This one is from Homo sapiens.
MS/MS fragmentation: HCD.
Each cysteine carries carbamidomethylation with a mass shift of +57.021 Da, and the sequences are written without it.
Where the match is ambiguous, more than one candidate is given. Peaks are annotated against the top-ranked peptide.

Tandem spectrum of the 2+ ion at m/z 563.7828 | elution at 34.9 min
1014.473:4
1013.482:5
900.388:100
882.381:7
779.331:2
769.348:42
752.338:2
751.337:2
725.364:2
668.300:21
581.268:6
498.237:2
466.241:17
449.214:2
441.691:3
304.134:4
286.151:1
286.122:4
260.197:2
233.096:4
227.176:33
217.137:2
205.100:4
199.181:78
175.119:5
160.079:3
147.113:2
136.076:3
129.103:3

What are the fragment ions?
175.12 y1 | 466.24 y3 | 581.27 y4 | 668.30 y5 | 769.35 y6 | 900.39 y7 | 1013.48 y8 | 227.18 b2 | 286.15 y2-17 | 449.21 y3-17 | 751.34 y6-18 | 882.38 y7-18 | 441.69 y7-18(2+) | 498.24 y8-18(2+) | 199.18 a2 | 205.10 internal MT-28 | 233.10 internal MT | 136.08 immonium Y

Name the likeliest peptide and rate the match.
LIMTSDYQR (confidence 99%)

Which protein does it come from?
Cyclin-dependent kinase 8 (CDK8, P49336), residues 416 to 424.

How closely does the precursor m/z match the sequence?
The theoretical value, m/z 563.7817, yields a relative error of +2.0 ppm.